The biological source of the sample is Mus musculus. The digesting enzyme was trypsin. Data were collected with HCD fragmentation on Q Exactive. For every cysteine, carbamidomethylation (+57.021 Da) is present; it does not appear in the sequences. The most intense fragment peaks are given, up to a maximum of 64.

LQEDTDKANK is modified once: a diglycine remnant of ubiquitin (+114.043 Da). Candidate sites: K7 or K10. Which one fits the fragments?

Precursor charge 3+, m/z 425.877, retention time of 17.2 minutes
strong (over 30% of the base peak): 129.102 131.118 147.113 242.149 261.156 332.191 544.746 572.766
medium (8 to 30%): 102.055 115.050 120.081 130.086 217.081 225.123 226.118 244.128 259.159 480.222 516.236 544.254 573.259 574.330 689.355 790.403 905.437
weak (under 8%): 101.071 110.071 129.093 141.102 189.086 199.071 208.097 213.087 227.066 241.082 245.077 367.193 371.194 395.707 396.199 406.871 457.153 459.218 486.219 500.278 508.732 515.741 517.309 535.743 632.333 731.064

The ions y1+ at 147.113 and y3+ at 332.191 fit K7 and not K10. Assigned site K7: LQEDTDK[GG]ANK.

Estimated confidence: firm
Interpreted peaks:
ion	m/z
y1+	147.11
y2+	261.16
y3+	332.19
y4+	574.33
y5+	689.36
y6+	790.40
y6++	395.71
y7+	905.44
b2+	242.15
b3+	371.19
b4+	486.22
y1-H2O+	129.10
y1-NH3+	130.09
y2-NH3+	244.13
y8-H2O++	508.73
y9-H2O++	572.77
y9-NH3++	573.26
b2-NH3+	225.12
internal-DT-CO	189.09
internal-DT-H2O	199.07
internal-DT	217.08
internal-ED-H2O	227.07
internal-ED	245.08
internal-TDK[GG]	459.22
imm Q	101.07
imm E	102.06